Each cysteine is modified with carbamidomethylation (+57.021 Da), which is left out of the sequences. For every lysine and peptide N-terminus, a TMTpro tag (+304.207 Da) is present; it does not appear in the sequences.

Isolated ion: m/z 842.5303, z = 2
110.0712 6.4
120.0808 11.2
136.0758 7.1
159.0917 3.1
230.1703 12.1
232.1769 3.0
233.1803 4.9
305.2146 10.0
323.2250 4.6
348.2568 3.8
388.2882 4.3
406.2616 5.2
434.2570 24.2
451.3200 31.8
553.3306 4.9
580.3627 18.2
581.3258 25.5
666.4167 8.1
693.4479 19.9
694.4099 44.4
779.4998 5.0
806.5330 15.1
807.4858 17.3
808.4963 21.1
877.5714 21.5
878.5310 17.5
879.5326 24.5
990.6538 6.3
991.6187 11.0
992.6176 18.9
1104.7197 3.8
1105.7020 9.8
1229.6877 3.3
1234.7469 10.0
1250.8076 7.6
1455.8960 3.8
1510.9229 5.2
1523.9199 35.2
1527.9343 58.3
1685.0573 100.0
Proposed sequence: EFLIALLEK (99%)
PTMs: only the fixed ones | Formula: C68[13C]14H136N12[15N]4O20 | Cleavages seen: 8 of 8 | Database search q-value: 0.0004 | Source protein: DnaJ heat shock protein family (Hsp40) member C13 (Dnajc13, A0A8I6AFJ7) | Location: 2009-2017 | Order not shown by the fragments: none
Interpreted peaks:
110.0712 6.4 [unassigned]
120.0808 11.2 [imm F]
136.0758 7.1 [unassigned]
159.0917 3.1 [unassigned]
230.1703 12.1 [unassigned]
232.1769 3.0 [unassigned]
233.1803 4.9 [unassigned]
305.2146 10.0 [tag ion]
323.2250 4.6 [unassigned]
348.2568 3.8 [unassigned]
388.2882 4.3 [unassigned]
406.2616 5.2 [a1]
434.2570 24.2 [b1]
451.3200 31.8 [y1]
553.3306 4.9 [a2]
580.3627 18.2 [y2]
581.3258 25.5 [b2]
666.4167 8.1 [a3]
693.4479 19.9 [y3]
694.4099 44.4 [b3]
779.4998 5.0 [unassigned]
806.5330 15.1 [y4]
807.4858 17.3 [unassigned]
808.4963 21.1 [unassigned]
877.5714 21.5 [y5]
878.5310 17.5 [b5]
879.5326 24.5 [unassigned]
990.6538 6.3 [y6]
991.6187 11.0 [b6]
992.6176 18.9 [unassigned]
1104.7197 3.8 [unassigned]
1105.7020 9.8 [unassigned]
1229.6877 3.3 [unassigned]
1234.7469 10.0 [unassigned]
1250.8076 7.6 [y8]
1455.8960 3.8 [unassigned]
1510.9229 5.2 [unassigned]
1523.9199 35.2 [unassigned]
1527.9343 58.3 [unassigned]
1685.0573 100.0 [unassigned]

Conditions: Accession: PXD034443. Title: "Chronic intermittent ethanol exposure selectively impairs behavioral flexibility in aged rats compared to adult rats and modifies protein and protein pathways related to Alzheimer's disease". The biological material was derived from Rattus norvegicus. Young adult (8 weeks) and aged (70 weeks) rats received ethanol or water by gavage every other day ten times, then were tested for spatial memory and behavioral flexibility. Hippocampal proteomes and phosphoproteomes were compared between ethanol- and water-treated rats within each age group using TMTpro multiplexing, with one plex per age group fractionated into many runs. Sample details: material: hippocampus; time: young adult (8 weeks old at start); tmt mix: ethanol gavage and water gavage rats; fraction: 19. Digestion: trypsin. MS used: Q Exactive HF.